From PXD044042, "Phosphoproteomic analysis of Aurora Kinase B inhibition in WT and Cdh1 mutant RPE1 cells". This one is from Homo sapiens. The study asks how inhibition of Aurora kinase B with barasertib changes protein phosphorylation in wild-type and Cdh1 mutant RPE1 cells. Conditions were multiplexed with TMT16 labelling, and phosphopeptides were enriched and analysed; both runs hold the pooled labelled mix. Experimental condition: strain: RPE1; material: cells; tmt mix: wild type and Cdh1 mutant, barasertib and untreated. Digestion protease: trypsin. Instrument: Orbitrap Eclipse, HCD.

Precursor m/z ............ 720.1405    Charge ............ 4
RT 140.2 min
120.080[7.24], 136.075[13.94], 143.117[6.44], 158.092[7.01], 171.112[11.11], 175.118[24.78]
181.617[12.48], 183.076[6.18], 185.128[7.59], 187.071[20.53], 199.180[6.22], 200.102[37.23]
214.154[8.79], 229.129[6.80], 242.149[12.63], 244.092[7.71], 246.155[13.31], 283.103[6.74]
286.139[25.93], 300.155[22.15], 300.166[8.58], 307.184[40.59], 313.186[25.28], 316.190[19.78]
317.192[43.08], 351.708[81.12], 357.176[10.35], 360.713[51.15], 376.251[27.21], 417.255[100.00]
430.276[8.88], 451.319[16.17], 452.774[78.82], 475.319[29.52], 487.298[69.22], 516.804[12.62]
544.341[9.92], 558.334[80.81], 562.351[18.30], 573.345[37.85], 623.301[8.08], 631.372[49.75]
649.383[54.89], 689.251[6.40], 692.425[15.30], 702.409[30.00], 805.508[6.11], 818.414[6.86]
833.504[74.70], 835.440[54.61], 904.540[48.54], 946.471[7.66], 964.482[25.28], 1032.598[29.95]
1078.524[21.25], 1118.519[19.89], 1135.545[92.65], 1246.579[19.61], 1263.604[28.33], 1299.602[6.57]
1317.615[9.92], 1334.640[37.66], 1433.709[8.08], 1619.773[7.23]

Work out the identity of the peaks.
{"136.075": "Imm-Y", "143.117": "internal LG-CO", "158.092": "y1-NH3", "171.112": "internal LG", "175.118": "y1", "185.128": "internal AI", "187.071": "internal GE", "200.102": "internal AQ", "214.154": "internal QL-CO", "229.129": "y2-NH3", "242.149": "internal QL", "244.092": "internal NE", "246.155": "y2", "286.139": "internal GEV", "300.155": "internal LGE", "300.166": "y3-NH3", "313.186": "internal IAQ", "317.192": "y3", "357.176": "internal GEVA", "376.251": "b1", "430.276": "y4", "475.319": "b2", "487.298": "y5", "544.341": "b3-H2O", "558.334": "y6", "562.351": "b3", "623.301": "y12-H2O++", "631.372": "b4-H2O", "649.383": "b4", "702.409": "b5-H2O", "805.508": "a6", "818.414": "y8-NH3", "833.504": "b6", "835.440": "y8", "904.540": "b7", "946.471": "y9-H2O", "964.482": "y9", "1032.598": "b8", "1078.524": "y10", "1118.519": "y11-NH3", "1135.545": "y11", "1246.579": "y12-NH3", "1263.604": "y12", "1317.615": "y13-NH3", "1334.640": "y13", "1433.709": "y14", "1619.773": "y16"}

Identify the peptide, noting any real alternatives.
[TMTpro]-AVSSAIAQLLGEVAQGNENYAGIAAR
Match confidence: almost certain, 99%
Not ruled out: -

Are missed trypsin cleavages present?
Count: 0.